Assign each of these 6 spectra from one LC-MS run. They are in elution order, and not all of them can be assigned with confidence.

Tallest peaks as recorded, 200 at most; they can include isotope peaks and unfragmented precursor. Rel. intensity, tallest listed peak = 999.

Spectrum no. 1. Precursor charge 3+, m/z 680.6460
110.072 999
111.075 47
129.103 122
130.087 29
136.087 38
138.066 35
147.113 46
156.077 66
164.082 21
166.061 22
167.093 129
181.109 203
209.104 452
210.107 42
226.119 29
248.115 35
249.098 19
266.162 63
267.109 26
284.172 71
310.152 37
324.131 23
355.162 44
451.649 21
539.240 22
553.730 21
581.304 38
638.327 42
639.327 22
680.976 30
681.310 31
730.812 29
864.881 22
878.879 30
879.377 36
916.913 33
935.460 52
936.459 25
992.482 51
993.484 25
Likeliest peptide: HATKDDNEH[+57.0215]PQEPAEHK, probability 0.15 or HATKDDNEHPQEPAE[+57.0215]HK, probability 0.05 or HATK[+57.0215]DDNEHPQEPAEHK, probability 0.05
Ions assigned under the best match: 147.113 is y1; 284.172 is y2; 581.304 is y5; 935.460 is y8; 209.104 is b2; 310.152 is b3; 878.879 is b15(2+); 129.103 is y1-H2O; 130.087 is y1-NH3; 266.162 is y2-H2O; 181.109 is a2; 226.119 is int PQ; 249.098 is int EH-H2O; 267.109 is int EH; 324.131 is int EH[+57.0215]; 355.162 is int PQE; 110.072 is Imm-H; 111.075 is Imm-H M+1; 210.107 is b2 M+1; 879.377 is b15(2+) M+1; 936.459 is y8 M+1

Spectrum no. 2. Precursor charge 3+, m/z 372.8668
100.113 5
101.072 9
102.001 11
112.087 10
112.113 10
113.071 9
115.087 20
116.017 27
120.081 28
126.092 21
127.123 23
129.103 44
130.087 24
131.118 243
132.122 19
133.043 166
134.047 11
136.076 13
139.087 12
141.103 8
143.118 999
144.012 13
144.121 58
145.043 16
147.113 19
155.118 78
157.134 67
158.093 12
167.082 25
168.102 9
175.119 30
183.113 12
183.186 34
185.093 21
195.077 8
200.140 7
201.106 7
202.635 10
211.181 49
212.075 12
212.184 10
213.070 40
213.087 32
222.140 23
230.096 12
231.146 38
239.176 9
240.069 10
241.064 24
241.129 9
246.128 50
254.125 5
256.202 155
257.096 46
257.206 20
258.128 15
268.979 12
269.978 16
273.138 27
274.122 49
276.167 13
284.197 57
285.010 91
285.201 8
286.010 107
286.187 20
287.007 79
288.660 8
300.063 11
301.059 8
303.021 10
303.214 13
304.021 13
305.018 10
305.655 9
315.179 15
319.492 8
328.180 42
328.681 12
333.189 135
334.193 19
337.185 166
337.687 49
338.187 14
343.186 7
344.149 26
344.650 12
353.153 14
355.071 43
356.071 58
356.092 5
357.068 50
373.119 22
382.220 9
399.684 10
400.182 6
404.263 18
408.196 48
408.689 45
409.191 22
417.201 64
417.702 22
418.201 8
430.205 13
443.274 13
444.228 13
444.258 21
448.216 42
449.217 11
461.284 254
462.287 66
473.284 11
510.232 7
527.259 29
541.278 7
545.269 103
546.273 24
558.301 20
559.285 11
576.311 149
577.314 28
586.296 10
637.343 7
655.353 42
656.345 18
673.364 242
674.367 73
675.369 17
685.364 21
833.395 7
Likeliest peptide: [+57.0215]-LLC[+57.0215]PDGTRK, probability 0.70
Ions assigned: 147.113 is y1; 303.214 is y2; 404.263 is y3; 202.635 is y3(2+); 461.284 is y4; 231.146 is y4(2+); 576.311 is y5; 288.660 is y5(2+); 673.364 is y6; 337.185 is y6(2+); 833.395 is y7; 417.201 is y7(2+); 284.197 is b2; 444.228 is b3; 541.278 is b4; 129.103 is y1-H2O; 130.087 is y1-NH3; 285.201 is y2-H2O; 286.187 is y2-NH3; 443.274 is y4-H2O; 444.258 is y4-NH3; 222.140 is y4-H2O(2+); 558.301 is y5-H2O; 559.285 is y5-NH3; 655.353 is y6-H2O; 328.180 is y6-H2O(2+); 408.196 is y7-H2O(2+); 408.689 is y7-NH3(2+); 143.118 is a1; 256.202 is a2; 185.093 is int PD-CO; 213.087 is int PD; 246.128 is int LC[+57.0215]-CO; 274.122 is int LC[+57.0215]; 315.179 is int GTR; 373.119 is int C[+57.0215]PD; 430.205 is int DGTR; 527.259 is int PDGTR; 112.087 is Imm-R-NH3; 133.043 is Imm-C(cam); 134.047 is Imm-C(cam) M+1; 144.121 is a1 M+1; 257.206 is a2 M+1; 328.681 is y6-H2O(2+) M+1; 337.687 is y6(2+) M+1; 338.187 is y6(2+) M+2; 409.191 is y7-NH3(2+) M+1; 417.702 is y7(2+) M+1; 418.201 is y7(2+) M+2; 462.287 is y4 M+1; 577.314 is y5 M+1; 674.367 is y6 M+1; 675.369 is y6 M+2

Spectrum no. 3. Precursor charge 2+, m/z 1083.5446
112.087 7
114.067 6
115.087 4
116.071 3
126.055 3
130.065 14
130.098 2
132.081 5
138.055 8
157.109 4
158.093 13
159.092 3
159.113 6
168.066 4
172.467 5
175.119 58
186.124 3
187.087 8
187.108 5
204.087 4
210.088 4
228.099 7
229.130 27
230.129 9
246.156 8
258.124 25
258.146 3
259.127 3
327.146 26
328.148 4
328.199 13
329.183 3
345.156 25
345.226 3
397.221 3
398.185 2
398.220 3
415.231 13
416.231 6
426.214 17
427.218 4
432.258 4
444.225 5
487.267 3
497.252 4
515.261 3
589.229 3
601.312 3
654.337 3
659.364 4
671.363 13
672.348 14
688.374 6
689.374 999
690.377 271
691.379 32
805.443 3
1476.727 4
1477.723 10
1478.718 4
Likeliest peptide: no peptide assigned

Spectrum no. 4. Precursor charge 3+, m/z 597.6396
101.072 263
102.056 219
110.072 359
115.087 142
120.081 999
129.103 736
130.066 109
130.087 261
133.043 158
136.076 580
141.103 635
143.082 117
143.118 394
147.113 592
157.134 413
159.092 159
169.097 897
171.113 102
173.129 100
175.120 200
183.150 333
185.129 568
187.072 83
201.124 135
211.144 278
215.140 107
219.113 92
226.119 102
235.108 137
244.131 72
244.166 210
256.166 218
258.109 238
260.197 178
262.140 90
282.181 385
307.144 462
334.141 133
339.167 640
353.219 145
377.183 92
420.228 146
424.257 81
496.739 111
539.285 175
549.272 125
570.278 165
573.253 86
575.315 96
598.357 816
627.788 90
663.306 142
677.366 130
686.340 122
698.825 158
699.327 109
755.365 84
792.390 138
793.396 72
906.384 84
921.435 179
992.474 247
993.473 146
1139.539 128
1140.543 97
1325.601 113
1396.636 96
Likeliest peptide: LPALAADFAEDKEIC[+57.0215]K, probability 0.99
Monoisotopic mass: 1789.8920 Da
Cleavages seen: 14 of 15
Stretches of unproven order: L1-P2
Ions assigned: 147.113 is y1; 307.144 is y2; 420.228 is y3; 549.272 is y4; 677.366 is y5; 792.390 is y6; 921.435 is y7; 992.474 is y8; 496.739 is y8(2+); 1139.539 is y9; 570.278 is y9(2+); 627.788 is y10(2+); 1325.601 is y11; 663.306 is y11(2+); 1396.636 is y12; 698.825 is y12(2+); 755.365 is y13(2+); 211.144 is b2; 282.181 is b3; 686.340 is b13(2+); 129.103 is y1-H2O; 130.087 is y1-NH3; 183.150 is a2; 256.166 is int ALA; 258.109 is int AAD; 334.141 is int ADF; 353.219 is int PALA; 424.257 is int PALAA; 539.285 is int PALAAD; 102.056 is Imm-E; 120.081 is Imm-F; 133.043 is Imm-C(cam); 699.327 is y12(2+) M+1; 793.396 is y6 M+1; 993.473 is y8 M+1; 1140.543 is y9 M+1

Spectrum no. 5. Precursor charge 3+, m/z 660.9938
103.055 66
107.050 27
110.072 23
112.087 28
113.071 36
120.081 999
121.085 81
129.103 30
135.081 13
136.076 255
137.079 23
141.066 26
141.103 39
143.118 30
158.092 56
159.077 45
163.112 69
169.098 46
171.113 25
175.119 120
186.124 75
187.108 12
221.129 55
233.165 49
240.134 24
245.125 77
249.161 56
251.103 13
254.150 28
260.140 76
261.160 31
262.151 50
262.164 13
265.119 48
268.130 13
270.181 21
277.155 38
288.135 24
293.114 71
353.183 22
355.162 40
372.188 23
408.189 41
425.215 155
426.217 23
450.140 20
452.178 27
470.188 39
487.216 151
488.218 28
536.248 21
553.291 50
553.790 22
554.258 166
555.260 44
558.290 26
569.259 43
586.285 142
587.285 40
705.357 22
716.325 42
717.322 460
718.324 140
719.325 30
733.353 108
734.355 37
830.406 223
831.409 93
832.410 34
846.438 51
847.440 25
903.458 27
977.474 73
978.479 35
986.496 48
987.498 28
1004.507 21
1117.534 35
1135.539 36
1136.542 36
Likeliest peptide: [+57.0215]-DAKDVFLGTFLYEYSR, probability 0.65
Ions assigned: 175.119 is y1; 262.151 is y2; 425.215 is y3; 554.258 is y4; 717.322 is y5; 830.406 is y6; 977.474 is y7; 1135.539 is y9; 372.188 is b3; 487.216 is b4; 586.285 is b5; 733.353 is b6; 846.438 is b7; 903.458 is b8; 1004.507 is b9; 158.092 is y1-NH3; 245.125 is y2-NH3; 408.189 is y3-NH3; 536.248 is y4-H2O; 1117.534 is y9-H2O; 355.162 is b3-NH3; 470.188 is b4-NH3; 569.259 is b5-NH3; 716.325 is b6-NH3; 986.496 is b9-H2O; 705.357 is b12-H2O(2+); 558.290 is a5; 141.066 is int GT-H2O; 143.118 is int LG-CO; 159.077 is int GT; 171.113 is int LG; 233.165 is int FL-CO; 249.161 is int LY-CO; 251.103 is int YS; 261.160 is int FL; 265.119 is int YE-CO; 277.155 is int LY; 293.114 is int YE; 112.087 is Imm-R-NH3; 120.081 is Imm-F; 136.076 is Imm-Y; 121.085 is Imm-F M+1; 137.079 is Imm-Y M+1; 262.164 is int FL M+1; 426.217 is y3 M+1; 488.218 is b4 M+1; 555.260 is y4 M+1; 587.285 is b5 M+1; 718.324 is y5 M+1; 719.325 is y5 M+2; 734.355 is b6 M+1; 831.409 is y6 M+1; 832.410 is y6 M+2; 847.440 is b7 M+1; 978.479 is y7 M+1; 987.498 is b9-H2O M+1; 1136.542 is y9 M+1

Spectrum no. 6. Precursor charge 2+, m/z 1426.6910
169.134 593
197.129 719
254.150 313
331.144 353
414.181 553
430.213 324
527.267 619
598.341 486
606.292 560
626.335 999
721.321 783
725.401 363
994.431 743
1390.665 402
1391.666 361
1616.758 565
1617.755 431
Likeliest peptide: VPVGC[+57.0215]LVSNYFPEPVTVSWN[+0.9840]C[+57.0215]DALK, probability 0.90
Monoisotopic mass: 2851.3561 Da
Cleavages seen: 8 of 24
Stretches of unproven order: V1-P2, V3-L6, S8-F11, P12-E13, P14-V17, S18-W19, C21-K25
Ions assigned: 606.292 is y5; 721.321 is y6; 994.431 is y8; 1390.665 is y12; 1616.758 is y14; 197.129 is b2; 626.335 is b6; 725.401 is b7; 169.134 is a2; 598.341 is a6; 254.150 is int PVG; 331.144 is int GC[+57.0215]L; 414.181 is int PVGC[+57.0215]; 430.213 is int VGC[+57.0215]L; 527.267 is int PVGC[+57.0215]L; 1391.666 is y12 M+1; 1617.755 is y14 M+1

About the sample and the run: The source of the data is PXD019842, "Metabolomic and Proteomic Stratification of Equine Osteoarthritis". Species of origin: Equus caballus. Synovial fluid from horses with varying osteoarthritis severity was analysed by label-free proteomics, both native and after ProteoMiner depletion. The study aims to find protein markers that stratify osteoarthritis severity. Synovial fluid treated with hyaluronidase and filtered; native or ProteoMiner-depleted; trypsin (plus Lys-C for depleted) digestion; nanoLC Q Exactive, 60, 90 or 120 min gradients. The sample: material: synovial fluid; extract: native (no depletion). The peptides come from proteins digested with trypsin. Measured on Q Exactive.